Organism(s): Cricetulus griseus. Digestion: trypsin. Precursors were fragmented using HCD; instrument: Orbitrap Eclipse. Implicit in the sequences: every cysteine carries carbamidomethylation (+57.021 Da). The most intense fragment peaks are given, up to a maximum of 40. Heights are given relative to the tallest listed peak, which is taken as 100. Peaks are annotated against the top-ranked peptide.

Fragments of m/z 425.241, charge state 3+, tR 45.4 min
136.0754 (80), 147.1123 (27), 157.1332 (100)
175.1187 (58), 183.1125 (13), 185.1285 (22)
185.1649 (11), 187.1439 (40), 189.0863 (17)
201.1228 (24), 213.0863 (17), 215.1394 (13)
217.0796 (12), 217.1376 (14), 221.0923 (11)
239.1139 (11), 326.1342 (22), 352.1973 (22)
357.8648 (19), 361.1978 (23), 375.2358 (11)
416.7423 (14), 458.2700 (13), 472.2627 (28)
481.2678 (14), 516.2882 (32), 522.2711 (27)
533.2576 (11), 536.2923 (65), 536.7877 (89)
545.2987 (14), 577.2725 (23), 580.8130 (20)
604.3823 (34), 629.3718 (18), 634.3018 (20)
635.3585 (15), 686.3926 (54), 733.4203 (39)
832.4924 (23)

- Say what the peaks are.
  175.1187 y1; 604.3823 y5; 733.4203 y6; 832.4924 y7; 416.7423 y7++; 481.2678 y8++; 545.2987 y9++; 185.1285 b2; 472.2627 y8-H2O++; 536.2923 y9-H2O++; 536.7877 y9-NH3++; 157.1332 a2; 187.1439 int(TL-CO); 189.0863 int(ST); 215.1394 int(TL); 217.0796 int(ES)

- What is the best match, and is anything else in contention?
  ALQEVESTLKR 0.99